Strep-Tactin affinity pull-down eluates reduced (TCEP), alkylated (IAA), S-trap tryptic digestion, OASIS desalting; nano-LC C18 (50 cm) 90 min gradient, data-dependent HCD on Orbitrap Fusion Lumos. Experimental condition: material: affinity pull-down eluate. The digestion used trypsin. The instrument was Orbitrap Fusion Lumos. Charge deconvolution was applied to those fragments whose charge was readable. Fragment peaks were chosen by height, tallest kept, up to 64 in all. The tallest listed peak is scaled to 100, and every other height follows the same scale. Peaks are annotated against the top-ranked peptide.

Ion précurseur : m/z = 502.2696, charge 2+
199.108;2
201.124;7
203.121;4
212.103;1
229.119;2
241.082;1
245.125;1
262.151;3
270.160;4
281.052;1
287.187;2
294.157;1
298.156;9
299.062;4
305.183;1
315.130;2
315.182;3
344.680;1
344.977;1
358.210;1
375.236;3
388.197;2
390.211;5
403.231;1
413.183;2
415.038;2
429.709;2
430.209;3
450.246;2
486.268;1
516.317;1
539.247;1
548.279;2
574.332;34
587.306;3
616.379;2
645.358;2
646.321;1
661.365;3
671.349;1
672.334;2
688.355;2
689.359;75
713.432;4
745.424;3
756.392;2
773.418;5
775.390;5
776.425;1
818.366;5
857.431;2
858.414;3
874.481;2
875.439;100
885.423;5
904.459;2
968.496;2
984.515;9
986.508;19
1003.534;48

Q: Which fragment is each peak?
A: 201.12 [internal LS], 245.13 [y2-17], 262.15 [y2], 287.19 [a2], 298.16 [b2-17], 315.13 [internal DAQ], 315.18 [b2], 358.21 [y3-17], 375.24 [y3], 413.18 [b3-17], 429.71 [y7-17^2], 430.21 [b3], 486.27 [y4-17], 574.33 [y5], 671.35 [y6-18], 672.33 [y6-17], 689.36 [y6], 857.43 [y7-18], 858.41 [y7-17], 875.44 [y7], 1003.53 [parent]

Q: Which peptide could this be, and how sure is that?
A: KWDAQLSR (0.99)